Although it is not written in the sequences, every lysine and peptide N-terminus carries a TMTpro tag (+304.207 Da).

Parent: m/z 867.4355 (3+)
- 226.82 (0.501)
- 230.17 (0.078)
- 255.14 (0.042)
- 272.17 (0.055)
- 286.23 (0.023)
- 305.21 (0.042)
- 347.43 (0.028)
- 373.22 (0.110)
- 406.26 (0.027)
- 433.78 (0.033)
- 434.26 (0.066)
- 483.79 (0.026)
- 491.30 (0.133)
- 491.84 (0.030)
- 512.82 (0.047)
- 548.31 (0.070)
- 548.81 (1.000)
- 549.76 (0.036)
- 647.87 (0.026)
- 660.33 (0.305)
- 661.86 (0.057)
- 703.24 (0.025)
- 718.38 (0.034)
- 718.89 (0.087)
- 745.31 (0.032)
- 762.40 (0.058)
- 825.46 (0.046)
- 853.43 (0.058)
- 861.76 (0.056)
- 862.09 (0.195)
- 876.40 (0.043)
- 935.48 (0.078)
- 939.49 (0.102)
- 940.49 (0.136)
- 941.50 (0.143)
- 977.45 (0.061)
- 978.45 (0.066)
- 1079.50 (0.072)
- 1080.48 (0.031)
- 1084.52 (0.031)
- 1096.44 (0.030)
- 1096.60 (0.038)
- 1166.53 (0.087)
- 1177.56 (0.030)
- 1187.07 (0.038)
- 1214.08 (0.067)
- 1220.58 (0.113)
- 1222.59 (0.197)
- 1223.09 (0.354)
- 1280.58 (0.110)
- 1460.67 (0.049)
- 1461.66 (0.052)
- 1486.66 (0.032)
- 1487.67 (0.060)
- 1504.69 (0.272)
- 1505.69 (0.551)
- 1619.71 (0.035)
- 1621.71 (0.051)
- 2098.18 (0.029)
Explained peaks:
y2-NH3	255.14
y2	272.17
cleaved tag	305.21
y3	373.22
a1	406.26
b2(2+)	433.78
b1	434.26
b3(2+)	491.30
b4(2+)	548.81
y6	660.33
b7(2+)	718.38
p-NH3(3+)	861.76
y8	876.40
y9	977.45
y9 iso1	978.45
b4	1096.60
y14-H2O	1486.66
y14	1504.69
y15	1619.71
Candidate: EKDDPQNSTTTDTGETPR
Probability correct: 0.99
Modifications: only the fixed ones; Intensity explained: 39%; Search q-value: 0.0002; Neutral mass: 2599.285 Da

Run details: Digestion enzyme: trypsin. Instrument = Orbitrap Fusion Lumos.